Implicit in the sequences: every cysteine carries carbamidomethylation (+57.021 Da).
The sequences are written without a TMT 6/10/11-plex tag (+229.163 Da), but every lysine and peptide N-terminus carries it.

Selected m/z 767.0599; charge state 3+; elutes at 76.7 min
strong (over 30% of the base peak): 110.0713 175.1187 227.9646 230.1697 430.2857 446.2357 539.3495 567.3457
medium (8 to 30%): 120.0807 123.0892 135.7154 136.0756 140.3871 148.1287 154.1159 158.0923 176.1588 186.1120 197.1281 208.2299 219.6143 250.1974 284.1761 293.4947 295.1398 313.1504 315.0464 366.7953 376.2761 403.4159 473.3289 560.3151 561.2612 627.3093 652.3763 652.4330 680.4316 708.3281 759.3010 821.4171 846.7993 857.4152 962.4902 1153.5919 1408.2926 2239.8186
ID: TVHIPSQEELDIFDAAER (confidence 90%)
Modified residues: only the fixed ones; Precursor error: -5.0 ppm; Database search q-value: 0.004; Neutral mass: 2298.158 Da
Explained peaks: imm H 110.07, imm F 120.08, y1-NH3 158.09, y1 175.12, cleaved tag 230.17, b3++ 284.18, int. PSQ-H2O 295.14, int. PSQ 313.15, b2 430.29, y4 446.24, a3 539.35, y5 561.26, b3 567.35, a4 652.43, b4 680.43, y6 708.33, y7 821.42

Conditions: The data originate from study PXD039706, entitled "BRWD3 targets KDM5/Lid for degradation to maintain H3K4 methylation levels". The sample under study is from Drosophila melanogaster. Sample details: material: embryos; time: 18-24 h after egg laying; extract: anti-HA immunoprecipitation; mixed conditions: BRWD3-HA IP and Oregon-R control IP, 3 replicates each. Digest: trypsin. Instrument: Orbitrap Fusion; fragmentation: HCD.